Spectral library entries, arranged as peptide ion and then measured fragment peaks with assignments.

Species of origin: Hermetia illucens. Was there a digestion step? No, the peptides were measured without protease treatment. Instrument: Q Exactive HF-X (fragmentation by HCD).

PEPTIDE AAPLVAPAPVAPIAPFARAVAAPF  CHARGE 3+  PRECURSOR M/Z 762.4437
169.097	178	?
169.134	70	?
183.149	270	?
197.129	75	?
211.145	360	?
212.145	39	?
216.109	600	?
216.134	127	?
216.147	51	?
229.154	99	?
240.134	193	b3
263.139	999	y2
268.165	199	internal VAP
282.181	165	internal APL
282.214	42	?
300.061	61	?
304.892	70	?
310.212	156	internal PLV
311.172	76	?
323.700	72	?
325.224	76	a4
334.177	62	y3
339.164	38	?
353.216	217	b4
365.219	72	internal PAPV
373.233	45	?
381.248	181	internal APLV
408.263	77	?
410.294	67	?
424.250	64	?
436.255	170	internal PAPVA
452.291	209	b5
455.960	39	?
478.303	58	internal PLVAP
479.300	41	?
507.298	52	?
523.321	139	b6
549.339	115	internal PLVAPA
621.388	39	?
691.415	56	b8
713.413	72	?
717.428	59	?
784.449	183	?
816.495	116	?
949.519	63	y9
958.566	73	b11
994.570	48	?
1046.580	590	y10
1065.613	95	?
1117.605	128	y11
1230.689	53	y12
1327.753	298	y13
1332.766	52	?
1398.766	57	y14
1400.798	48	?
1429.848	58	?
1472.870	58	?
1500.862	148	?
1572.898	50	?
Match probability: 0.98

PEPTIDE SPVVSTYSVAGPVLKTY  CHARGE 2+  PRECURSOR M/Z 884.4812
129.102	684	?
131.082	57	?
136.076	614	imm(Y)
155.082	71	internal GP
157.097	288	a2
159.077	66	?
159.092	60	?
169.097	63	internal VS-H2O
169.133	180	internal PV-CO
171.113	56	internal VA
173.129	88	?
182.082	64	y1
183.149	74	?
185.092	446	b2
186.076	77	?
187.108	56	internal VS
197.129	257	internal PV
201.123	66	?
204.086	60	?
211.144	88	?
213.124	56	?
215.839	701	?
226.119	78	internal AGP
235.106	58	?
242.186	215	internal LK
254.150	130	internal GPV
266.150	168	b3-H2O
268.167	56	?
283.129	72	y2
284.127	60	?
284.161	999	b3
296.196	145	internal PVV
297.194	65	?
304.893	96	?
310.212	64	internal PVL
325.186	81	internal VAGP
342.167	131	?
355.235	206	a4
365.219	78	b4-H2O
367.234	100	internal GPVL
383.229	297	b4
411.224	246	y3
438.274	154	?
452.249	89	b5-H2O
470.261	89	b5
486.295	73	?
495.330	73	?
524.309	79	y4
535.289	59	?
553.296	99	b6-H2O
571.304	66	b6
716.361	68	b7-H2O
720.431	159	y6
777.458	211	y7
778.446	78	?
833.445	57	?
848.494	197	y8
862.453	56	?
902.449	60	b9-H2O
1034.584	152	y10
1197.634	130	y11
1298.683	145	y12
1385.737	410	y13
1484.793	203	y14
Match probability: 0.99

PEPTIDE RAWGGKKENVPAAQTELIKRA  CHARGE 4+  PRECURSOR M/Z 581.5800
169.097	383	internal PA
182.081	204	?
183.113	154	?
186.123	218	internal GK
187.072	133	?
187.144	235	?
201.123	522	?
213.123	140	?
215.139	235	?
216.708	804	?
229.093	248	?
229.119	251	?
231.097	152	internal TE
233.092	170	?
239.100	143	?
240.134	276	internal PAA
246.156	156	y2
251.102	230	?
279.097	230	?
281.080	153	?
297.153	148	?
298.158	169	?
300.712	144	y5(2+)
301.141	241	?
302.144	268	?
374.251	325	y3
392.731	189	b7(2+)
457.252	157	b8(2+)
487.334	670	y4
541.297	209	?
545.294	160	?
549.809	312	?
550.819	195	y10(2+)
555.298	206	b10-NH3(2+)
563.278	258	?
563.811	999	b10(2+)
576.816	158	?
577.315	200	p-NH3(4+)
590.836	146	y11-NH3(2+)
599.351	825	y11(2+)
600.426	680	y5
601.422	210	?
633.849	202	?
646.358	242	?
647.367	298	?
647.853	273	b12(2+)
648.361	411	?
656.365	395	b6
669.364	161	?
683.372	748	b13(2+)
729.466	606	y6
747.402	247	b14(2+)
747.906	260	b14(2+) 13C
830.511	715	y7
862.448	172	b16(2+)
884.323	450	?
932.474	151	?
933.462	240	?
947.326	388	?
958.569	163	y8
999.357	284	?
1029.604	170	y9
1048.374	206	?
1197.689	169	y11
Match probability: 0.99

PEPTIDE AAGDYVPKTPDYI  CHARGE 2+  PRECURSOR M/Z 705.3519
101.071	83	internal AG-CO
110.072	306	?
115.087	307	a2
116.071	171	?
120.081	222	?
129.066	65	internal AG
129.102	481	?
132.102	132	y1
136.076	999	imm(Y)
138.055	67	?
143.081	396	b2
143.118	74	?
159.092	108	?
169.097	93	?
169.133	100	internal VP-CO
171.113	121	internal TP-CO
173.130	63	?
185.092	88	internal PD-CO
197.129	218	internal VP
199.108	60	internal TP
200.104	119	b3
201.124	69	?
213.088	139	internal PD
216.386	389	?
216.413	122	?
226.119	75	?
226.155	331	internal PK
233.130	149	?
235.145	91	internal YV-CO
242.150	94	?
244.093	115	internal AGD
253.117	67	?
261.124	260	?
263.139	78	internal YV
279.097	78	internal DY
284.198	208	?
295.166	154	y2
315.130	304	b4
327.203	163	internal PKT
334.175	57	?
336.118	161	internal GDY
350.171	333	?
368.192	64	?
369.177	90	?
376.151	117	internal PDY
379.161	63	?
407.156	97	internal AGDY
422.211	115	?
450.200	116	a5
477.196	67	internal TPDY
478.197	126	b5
506.227	82	?
507.245	394	y4
532.243	86	?
539.284	179	y9-H2O(2+)
549.266	71	b11-H2O(2+)
577.264	80	b6
608.292	149	y5
684.344	93	?
702.345	177	internal PKTPDY
815.431	109	y7-H2O
833.439	593	y7
932.508	151	y8
1115.527	61	b11
Match probability: 0.99